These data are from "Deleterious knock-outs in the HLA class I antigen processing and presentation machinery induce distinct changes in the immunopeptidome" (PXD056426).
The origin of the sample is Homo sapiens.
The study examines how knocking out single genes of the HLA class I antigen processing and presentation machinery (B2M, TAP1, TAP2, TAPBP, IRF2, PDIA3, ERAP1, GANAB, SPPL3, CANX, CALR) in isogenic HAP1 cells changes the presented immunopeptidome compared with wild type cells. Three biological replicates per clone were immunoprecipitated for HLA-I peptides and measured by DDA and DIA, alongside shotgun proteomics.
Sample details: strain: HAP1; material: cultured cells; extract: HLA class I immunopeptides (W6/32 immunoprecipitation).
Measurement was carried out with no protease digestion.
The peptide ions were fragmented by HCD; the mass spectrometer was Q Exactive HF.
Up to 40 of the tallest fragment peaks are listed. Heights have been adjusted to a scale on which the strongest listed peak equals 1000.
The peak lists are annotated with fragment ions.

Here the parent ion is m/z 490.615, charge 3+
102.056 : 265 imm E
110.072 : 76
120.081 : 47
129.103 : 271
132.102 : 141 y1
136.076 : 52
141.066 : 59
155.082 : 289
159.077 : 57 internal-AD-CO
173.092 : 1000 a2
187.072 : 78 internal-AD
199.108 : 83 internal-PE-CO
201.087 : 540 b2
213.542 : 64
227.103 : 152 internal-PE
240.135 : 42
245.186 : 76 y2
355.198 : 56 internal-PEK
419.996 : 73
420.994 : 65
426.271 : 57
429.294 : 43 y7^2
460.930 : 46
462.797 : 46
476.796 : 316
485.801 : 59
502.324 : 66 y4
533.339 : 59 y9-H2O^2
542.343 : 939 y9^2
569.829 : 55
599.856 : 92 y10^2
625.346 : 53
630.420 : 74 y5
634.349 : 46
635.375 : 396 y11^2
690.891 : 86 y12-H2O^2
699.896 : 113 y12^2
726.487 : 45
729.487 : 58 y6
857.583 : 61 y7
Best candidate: AEADPEKVKKELL (prob. 0.99)
Source protein: Translation initiation factor IF-2, mitochondrial (MTIF2, P46199)
Species: Homo sapiens
Measured neutral mass: 1468.823 Da
Order not shown by the fragments: P5-E6, K10-E11